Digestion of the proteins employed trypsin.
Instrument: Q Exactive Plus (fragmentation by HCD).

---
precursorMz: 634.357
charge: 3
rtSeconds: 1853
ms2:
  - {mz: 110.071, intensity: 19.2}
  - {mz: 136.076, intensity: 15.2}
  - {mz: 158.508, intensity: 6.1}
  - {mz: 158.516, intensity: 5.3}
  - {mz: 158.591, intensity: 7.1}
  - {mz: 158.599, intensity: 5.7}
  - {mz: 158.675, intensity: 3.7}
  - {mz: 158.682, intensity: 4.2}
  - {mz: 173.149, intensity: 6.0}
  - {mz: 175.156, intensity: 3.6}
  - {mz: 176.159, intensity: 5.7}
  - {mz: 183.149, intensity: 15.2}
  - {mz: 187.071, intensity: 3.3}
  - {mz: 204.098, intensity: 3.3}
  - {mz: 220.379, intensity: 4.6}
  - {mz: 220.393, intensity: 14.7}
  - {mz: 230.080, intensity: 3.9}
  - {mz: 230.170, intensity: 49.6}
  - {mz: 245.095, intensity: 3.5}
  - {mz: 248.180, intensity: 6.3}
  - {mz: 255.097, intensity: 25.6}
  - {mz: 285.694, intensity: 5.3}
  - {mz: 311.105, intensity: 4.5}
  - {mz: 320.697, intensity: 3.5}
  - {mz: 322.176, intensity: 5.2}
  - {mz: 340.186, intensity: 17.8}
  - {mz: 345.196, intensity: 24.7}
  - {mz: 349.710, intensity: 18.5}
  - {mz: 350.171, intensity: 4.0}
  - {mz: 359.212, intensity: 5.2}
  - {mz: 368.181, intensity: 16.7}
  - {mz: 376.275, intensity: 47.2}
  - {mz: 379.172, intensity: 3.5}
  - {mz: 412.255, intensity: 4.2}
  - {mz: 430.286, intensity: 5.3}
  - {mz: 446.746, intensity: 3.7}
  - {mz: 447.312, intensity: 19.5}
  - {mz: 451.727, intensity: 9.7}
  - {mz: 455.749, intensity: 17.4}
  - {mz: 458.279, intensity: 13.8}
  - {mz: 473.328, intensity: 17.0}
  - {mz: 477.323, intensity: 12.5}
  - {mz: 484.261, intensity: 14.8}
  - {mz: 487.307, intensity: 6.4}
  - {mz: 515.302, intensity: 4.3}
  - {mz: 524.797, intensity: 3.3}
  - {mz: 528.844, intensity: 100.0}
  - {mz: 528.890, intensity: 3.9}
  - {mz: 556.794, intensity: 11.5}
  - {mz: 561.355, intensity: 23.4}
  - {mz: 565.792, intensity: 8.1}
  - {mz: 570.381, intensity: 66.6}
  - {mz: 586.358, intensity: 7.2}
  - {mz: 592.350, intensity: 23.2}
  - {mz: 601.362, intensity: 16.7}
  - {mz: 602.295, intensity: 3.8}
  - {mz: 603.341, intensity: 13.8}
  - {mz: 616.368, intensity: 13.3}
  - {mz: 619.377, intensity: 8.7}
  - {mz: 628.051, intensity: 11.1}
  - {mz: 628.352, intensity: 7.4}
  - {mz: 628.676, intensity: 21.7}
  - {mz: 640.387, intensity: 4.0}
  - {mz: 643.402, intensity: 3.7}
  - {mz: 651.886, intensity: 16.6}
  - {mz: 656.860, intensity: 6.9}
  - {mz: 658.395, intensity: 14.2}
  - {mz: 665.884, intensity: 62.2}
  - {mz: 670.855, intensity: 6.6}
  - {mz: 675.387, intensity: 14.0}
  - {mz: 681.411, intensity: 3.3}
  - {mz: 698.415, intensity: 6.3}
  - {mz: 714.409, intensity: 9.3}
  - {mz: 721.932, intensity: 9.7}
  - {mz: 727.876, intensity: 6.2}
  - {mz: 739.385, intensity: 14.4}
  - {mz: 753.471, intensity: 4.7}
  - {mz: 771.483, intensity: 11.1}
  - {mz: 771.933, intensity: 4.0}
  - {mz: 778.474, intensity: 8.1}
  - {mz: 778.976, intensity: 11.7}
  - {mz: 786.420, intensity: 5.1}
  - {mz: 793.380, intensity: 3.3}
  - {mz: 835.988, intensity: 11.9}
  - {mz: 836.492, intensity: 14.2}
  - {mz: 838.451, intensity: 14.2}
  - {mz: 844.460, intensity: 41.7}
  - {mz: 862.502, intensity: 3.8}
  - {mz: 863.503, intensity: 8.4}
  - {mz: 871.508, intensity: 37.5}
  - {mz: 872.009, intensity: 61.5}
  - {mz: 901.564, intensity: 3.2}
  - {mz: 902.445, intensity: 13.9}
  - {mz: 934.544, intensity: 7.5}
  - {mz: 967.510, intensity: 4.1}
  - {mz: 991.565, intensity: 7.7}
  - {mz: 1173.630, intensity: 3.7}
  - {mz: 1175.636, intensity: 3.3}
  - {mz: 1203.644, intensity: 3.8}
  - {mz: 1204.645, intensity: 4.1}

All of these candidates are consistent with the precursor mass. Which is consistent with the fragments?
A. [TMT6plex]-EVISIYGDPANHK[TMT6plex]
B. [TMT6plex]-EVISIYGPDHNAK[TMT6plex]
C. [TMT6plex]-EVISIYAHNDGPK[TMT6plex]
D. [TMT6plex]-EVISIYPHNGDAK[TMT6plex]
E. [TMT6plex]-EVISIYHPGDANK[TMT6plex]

B: [TMT6plex]-EVISIYGPDHNAK[TMT6plex]. Matched b and y ions per candidate: 15 for A, 19 for B, 11 for C, 12 for D and 12 for E.

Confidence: 0.99
Peak annotations: 110.071 imm(H), 136.076 imm(Y), 230.170 intact tag, 349.710 y_4^2, 359.212 b_1, 376.275 y_1, 430.286 a_2, 446.746 y_6-H2O^2, 447.312 y_2, 455.749 y_6^2, 458.279 b_2, 484.261 y_7^2, 561.355 y_3, 565.792 y_8^2, 628.352 prec-H2O^3, 628.676 prec-NH3^3, 640.387 b_4-H2O, 658.395 b_4, 670.855 b_10^2, 698.415 y_4, 727.876 b_11^2, 753.471 b_5-H2O, 771.483 b_5, 771.933 y_12^2, 934.544 b_6, 967.510 y_7, 991.565 b_7, 1203.644 b_9, 1204.645 b_9+i